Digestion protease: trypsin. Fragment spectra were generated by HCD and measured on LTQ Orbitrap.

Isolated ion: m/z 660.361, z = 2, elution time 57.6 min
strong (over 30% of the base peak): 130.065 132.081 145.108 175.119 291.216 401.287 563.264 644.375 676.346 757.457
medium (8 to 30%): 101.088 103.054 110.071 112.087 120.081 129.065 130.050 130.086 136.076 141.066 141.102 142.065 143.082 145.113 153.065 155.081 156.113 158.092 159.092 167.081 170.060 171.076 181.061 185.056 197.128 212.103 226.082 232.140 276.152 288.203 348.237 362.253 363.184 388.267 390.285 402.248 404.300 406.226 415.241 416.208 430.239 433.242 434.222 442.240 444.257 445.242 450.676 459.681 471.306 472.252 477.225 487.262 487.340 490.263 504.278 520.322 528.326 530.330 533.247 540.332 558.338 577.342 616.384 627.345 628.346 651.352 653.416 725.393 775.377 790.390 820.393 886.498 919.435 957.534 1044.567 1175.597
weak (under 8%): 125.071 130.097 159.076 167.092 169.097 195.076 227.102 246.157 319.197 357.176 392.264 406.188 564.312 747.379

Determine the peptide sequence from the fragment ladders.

Taking the precursor at m/z 660.361 with its charge of 2+, we get a neutral mass of 1318.707 Da.

From the C-terminus, the y series, with water plus one proton (19.018) as its origin:
y1 175.119: +156.101 = R
y2 288.203: +113.084 = L/I
y3 401.287: +113.084 = L/I
y4 530.330: +129.043 = E
y5 644.375: +114.045 = N
y6 757.457: +113.082 = L/I
y7 886.498: +129.041 = E
y8 957.534: +71.036 = A
y9 1044.567: +87.033 = S
What remains between the final y ion and the whole peptide (MH+)? 275.15 = M with the terminal +144.10

Here is the b series, read from the N-terminus and starting from a proton (1.007):
b1 276.152: +275.145 = M with the terminal +144.10
b2 363.184: +87.032 = S
b3 434.222: +71.038 = A
b4 563.264: +129.042 = E
b5 676.346: +113.082 = L/I
b6 790.390: +114.044 = N
b7 919.435: +129.045 = E
The last b ion falls 382.27 short of MH+ minus water, which corresponds to an unassigned stretch

Result: (itraq4)-MSAEINEIIR, 1318.704 Da (calculated). These steps cannot tell L from I.

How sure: 0.99
Explained peaks: 175.12 is y1, 288.20 is y2, 401.29 is y3, 530.33 is y4, 644.38 is y5, 757.46 is y6, 886.50 is y7, 957.53 is y8, 1044.57 is y9, 276.15 is b1, 363.18 is b2, 434.22 is b3, 563.26 is b4, 676.35 is b5, 790.39 is b6, 919.44 is b7, 158.09 is y1-NH3, 627.35 is y5-NH3, 416.21 is b3-H2O, 406.23 is a3, 651.35 is p-H2O^2, 357.18 is int(EIN), 112.09 is imm(R-NH3), 145.11 is intact tag